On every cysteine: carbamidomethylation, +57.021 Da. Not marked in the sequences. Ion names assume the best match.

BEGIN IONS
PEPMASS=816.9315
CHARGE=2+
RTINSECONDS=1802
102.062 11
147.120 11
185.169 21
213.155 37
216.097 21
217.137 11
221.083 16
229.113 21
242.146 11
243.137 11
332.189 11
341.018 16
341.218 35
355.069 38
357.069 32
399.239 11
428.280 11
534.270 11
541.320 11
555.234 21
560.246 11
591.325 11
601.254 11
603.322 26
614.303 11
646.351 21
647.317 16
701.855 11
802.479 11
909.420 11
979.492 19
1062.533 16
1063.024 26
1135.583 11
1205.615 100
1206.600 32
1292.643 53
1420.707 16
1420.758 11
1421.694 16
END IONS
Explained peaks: 646.35 y6; 1205.62 y11; 1292.64 y12; 1420.71 y13; 341.22 b3; 701.86 y13-H2O(2+)
Best hit: VIQSPEAYVAALESR
Est. probability: 0.90
Could also be: none
Elemental formula: C72H117N19O24
Precursor mass error: -2.1 ppm
Backbone bonds with an ion: 4 of 14
Observed mass: 1631.848 Da

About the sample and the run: Digestion was done with trypsin. Note that the instrument was TripleTOF 6600+.